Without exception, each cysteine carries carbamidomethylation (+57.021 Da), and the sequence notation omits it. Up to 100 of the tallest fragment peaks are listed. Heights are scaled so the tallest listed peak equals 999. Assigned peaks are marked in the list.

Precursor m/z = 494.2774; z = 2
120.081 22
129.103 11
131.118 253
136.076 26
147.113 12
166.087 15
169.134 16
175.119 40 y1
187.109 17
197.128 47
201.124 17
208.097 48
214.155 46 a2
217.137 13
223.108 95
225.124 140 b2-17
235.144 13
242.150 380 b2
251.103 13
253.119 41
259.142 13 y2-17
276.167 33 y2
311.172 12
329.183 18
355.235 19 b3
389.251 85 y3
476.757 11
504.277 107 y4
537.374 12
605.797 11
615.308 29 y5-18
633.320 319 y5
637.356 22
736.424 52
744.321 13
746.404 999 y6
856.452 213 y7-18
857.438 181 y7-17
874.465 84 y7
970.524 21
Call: LQIEDLTR
Conf.: 99%
Modifications: none | Calculated mass: 986.5397 Da | Matched intensity: 76% | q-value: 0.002 | Protein: Splicing factor 1 (SF1, Q15637) | Order taken from the database: none

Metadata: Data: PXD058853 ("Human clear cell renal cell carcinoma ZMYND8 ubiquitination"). Source species: Homo sapiens. Proteolytic enzyme: trypsin. MS used: LTQ Orbitrap Elite. Where isotope peaks gave a fragment's charge, it was converted to its singly charged m/z.